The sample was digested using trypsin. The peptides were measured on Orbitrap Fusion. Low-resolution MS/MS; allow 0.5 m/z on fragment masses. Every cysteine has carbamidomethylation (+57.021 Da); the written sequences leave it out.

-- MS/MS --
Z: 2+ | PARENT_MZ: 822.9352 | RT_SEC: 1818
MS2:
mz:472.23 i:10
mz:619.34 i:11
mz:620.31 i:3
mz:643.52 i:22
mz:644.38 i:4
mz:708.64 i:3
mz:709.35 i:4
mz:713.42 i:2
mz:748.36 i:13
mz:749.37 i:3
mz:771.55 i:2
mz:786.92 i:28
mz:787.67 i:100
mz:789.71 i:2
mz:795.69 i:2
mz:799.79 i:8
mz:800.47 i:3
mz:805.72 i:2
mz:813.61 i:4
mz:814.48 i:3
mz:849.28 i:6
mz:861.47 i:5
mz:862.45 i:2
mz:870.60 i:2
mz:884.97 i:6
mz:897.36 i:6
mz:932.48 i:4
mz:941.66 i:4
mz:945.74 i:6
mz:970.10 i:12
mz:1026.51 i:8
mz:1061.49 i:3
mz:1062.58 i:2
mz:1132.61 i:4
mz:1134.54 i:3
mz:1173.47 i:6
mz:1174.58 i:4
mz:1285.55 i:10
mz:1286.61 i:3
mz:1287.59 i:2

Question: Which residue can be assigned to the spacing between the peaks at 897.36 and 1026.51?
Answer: For a gap of 129.15, the match is glutamate (E), with residue mass 129.04.

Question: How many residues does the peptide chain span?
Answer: Peptide length = 15 residues.

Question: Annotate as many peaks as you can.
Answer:
mz,ion
472.23,y4
619.34,y5
620.31,y5 isotope
713.42,b7
748.36,y6
749.37,y6 isotope
861.47,y7
862.45,y7 isotope
897.36,b9
932.48,y8
1026.51,b10
1061.49,y9
1062.58,y9 isotope
1132.61,y10
1173.47,b11
1174.58,b11 isotope

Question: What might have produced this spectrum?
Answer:
- IVDGQAEAIEFPVTR 0.99

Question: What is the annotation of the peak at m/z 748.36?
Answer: That's y6 at m/z 748.36, in other words the last 6 residues (EFPVTR), charge 1+.

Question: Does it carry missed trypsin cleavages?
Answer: No site was missed.

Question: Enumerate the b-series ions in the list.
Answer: b7, b9, b10 and b11.

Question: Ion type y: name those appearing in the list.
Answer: y4, y5, y6, y7, y8, y9 and y10.